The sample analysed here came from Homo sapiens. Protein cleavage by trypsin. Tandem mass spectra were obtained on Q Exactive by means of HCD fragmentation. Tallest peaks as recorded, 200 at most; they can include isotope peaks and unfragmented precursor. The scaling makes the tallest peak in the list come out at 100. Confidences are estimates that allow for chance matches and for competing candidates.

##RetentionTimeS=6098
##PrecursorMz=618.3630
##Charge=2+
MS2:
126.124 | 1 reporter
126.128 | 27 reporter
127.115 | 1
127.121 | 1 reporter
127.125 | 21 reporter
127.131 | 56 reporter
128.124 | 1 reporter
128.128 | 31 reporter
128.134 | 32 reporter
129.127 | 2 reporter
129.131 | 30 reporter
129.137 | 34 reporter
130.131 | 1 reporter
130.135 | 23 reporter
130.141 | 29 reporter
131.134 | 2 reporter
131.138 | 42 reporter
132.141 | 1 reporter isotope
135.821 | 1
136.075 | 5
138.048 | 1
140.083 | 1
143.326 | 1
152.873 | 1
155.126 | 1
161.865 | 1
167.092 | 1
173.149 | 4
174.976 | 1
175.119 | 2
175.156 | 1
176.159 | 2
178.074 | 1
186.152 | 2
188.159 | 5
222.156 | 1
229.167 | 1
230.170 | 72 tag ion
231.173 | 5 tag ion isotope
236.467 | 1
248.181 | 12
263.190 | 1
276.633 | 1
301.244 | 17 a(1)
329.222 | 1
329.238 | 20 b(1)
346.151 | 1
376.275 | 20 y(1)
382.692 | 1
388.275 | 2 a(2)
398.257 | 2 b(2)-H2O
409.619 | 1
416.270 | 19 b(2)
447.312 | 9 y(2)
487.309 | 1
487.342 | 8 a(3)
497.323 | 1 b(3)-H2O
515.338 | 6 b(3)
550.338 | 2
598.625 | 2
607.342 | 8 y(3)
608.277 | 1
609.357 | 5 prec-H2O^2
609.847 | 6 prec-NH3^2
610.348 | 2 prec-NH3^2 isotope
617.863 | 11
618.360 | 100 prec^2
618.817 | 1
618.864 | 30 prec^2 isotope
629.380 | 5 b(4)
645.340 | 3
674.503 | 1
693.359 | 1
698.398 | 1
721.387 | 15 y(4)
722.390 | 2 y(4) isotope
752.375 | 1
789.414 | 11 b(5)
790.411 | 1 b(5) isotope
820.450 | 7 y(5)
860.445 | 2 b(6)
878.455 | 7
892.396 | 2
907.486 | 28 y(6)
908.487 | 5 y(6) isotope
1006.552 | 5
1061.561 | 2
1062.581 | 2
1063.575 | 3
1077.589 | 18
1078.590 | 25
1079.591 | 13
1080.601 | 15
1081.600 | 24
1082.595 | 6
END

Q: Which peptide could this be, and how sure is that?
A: (tmt)-VSVNC(cam)AK(tmt)
Probability correct: 0.99

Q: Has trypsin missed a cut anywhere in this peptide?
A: No missed cleavages.